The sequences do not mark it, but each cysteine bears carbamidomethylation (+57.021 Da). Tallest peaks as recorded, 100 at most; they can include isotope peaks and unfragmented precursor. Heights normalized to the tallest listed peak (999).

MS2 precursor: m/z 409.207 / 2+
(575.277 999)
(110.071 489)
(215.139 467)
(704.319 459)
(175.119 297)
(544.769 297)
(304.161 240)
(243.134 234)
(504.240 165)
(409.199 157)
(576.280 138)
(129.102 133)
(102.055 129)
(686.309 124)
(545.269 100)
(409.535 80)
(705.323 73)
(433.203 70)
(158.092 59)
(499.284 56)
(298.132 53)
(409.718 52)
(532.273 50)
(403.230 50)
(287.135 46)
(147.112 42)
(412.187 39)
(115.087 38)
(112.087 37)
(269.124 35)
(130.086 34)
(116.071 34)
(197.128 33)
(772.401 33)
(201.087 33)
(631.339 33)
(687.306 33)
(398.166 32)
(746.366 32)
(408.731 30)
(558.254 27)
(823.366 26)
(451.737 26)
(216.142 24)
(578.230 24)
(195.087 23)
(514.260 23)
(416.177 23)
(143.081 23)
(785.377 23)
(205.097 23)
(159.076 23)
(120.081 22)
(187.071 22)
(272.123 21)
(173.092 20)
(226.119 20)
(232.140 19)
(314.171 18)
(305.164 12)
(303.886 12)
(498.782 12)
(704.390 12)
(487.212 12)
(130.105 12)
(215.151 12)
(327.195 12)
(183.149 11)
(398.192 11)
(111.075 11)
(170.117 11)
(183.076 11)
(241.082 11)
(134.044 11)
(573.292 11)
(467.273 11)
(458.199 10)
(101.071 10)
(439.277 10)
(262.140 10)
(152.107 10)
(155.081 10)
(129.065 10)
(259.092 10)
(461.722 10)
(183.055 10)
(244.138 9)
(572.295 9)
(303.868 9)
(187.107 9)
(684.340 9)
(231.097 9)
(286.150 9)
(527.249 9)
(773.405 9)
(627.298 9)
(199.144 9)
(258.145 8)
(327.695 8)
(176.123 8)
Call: IEAAEER (0.60); or LEAAEER (0.35)
Annotation, assuming the first:
102.055 → imm(E)
112.087 → imm(R-NH3)
115.087 → internal AA-CO
143.081 → internal AA
158.092 → y1-NH3+
173.092 → internal EA-CO
175.119 → y1+
176.123 → y1+ isotope
183.076 → internal EA-H2O
201.087 → internal EA
215.139 → a2+
216.142 → a2+ isotope
231.097 → internal EE-CO
241.082 → internal EE-H2O
243.134 → b2+
244.138 → b2+ isotope
259.092 → internal EE
272.123 → internal EAA
286.150 → y2-H2O+
287.135 → y2-NH3+
304.161 → y2+
305.164 → y2+ isotope
314.171 → b3+
416.177 → y3-NH3+
433.203 → y3+
487.212 → y4-NH3+
504.240 → y4+
558.254 → y5-NH3+
575.277 → y5+
576.280 → y5+ isotope
686.309 → y6-H2O+
687.306 → y6-H2O+ isotope
704.319 → y6+
705.323 → y6+ isotope
Likely also present: HGERDVEVER, 3+, precursor 409.20. Ions: b2+ 195.087, y3+ 403.230, y4+ 532.273, y5+ 631.339, y6+ 746.366, b7+ 823.366

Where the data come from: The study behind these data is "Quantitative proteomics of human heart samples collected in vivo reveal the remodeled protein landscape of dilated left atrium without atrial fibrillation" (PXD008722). The analysed material came from Homo sapiens. Sample conditions: material: right atrium biopsy; clinical group: mitral valve regurgitation; fraction: 4. The digest was prepared with trypsin. Data were collected with HCD fragmentation on Q Exactive.